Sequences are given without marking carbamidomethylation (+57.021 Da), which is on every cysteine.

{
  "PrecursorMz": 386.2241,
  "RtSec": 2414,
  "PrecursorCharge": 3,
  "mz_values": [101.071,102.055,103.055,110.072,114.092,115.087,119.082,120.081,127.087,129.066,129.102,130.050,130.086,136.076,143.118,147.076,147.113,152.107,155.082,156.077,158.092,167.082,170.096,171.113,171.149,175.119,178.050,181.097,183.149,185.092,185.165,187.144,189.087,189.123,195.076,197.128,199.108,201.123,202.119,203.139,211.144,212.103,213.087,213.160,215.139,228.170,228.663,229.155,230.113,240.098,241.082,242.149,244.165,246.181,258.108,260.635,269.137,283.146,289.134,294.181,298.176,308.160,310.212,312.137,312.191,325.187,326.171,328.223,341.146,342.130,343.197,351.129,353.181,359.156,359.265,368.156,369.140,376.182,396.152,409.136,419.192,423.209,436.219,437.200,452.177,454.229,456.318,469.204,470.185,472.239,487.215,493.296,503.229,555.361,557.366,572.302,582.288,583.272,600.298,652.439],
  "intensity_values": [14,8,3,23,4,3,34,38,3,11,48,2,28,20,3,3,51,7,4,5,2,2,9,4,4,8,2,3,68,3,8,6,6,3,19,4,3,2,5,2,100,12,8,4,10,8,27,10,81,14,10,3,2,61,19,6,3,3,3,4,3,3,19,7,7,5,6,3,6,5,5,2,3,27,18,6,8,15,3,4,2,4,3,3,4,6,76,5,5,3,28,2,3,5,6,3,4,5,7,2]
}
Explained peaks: 211.144 (internal PL); 230.113 (b2); 456.318 (y4); 183.149 (internal PL-CO); 246.181 (y2); 147.113 (y1); 129.102 (y1-H2O); 130.086 (y1-NH3); 487.215 (b4); 359.156 (b3); 228.663 (y4++); 258.108 (internal QE); 310.212 (internal PLV); 359.265 (y3); 240.098 (internal QE-H2O); 101.071 (Q immonium); 212.103 (b2-H2O); 215.139 (internal LT); 229.155 (y2-NH3); 213.087 (b2-NH3); 102.055 (E immonium); 228.170 (y2-H2O); 185.165 (internal LV-CO); 312.191 (internal LTP); 600.298 (b5); 557.366 (y5); 341.146 (b3-H2O); 187.144 (internal LT-CO); 325.187 (internal QLT-H2O); 469.204 (b4-H2O); 202.119 (a2); 583.272 (b5-NH3); 343.197 (internal QLT); 342.130 (b3-NH3); 470.185 (b4-NH3); 294.181 (internal LTP-H2O); 197.128 (internal LT-H2O); 582.288 (b5-H2O); 171.113 (internal TP-CO); 213.160 (internal LV); 199.108 (internal TP); 181.097 (internal TP-H2O); 472.239 (internal EQLT); 572.302 (a5); 242.149 (internal QL); 652.439 (y6-H2O)
Putative peptide: TQEQLTPLVK
Confidence: 0.98
Modified residues: none
Elemental formula: C51H89N13O17
Theoretical neutral mass: 1155.6499 Da
Error: +0.5 ppm
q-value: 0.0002
Taxon: Equus caballus
Order taken from the database: T1-Q2

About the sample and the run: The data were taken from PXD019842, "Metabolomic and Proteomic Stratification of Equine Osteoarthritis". The sample was obtained from Equus caballus. The protein sample was treated with trypsin for digestion. Which instrument? Q Exactive.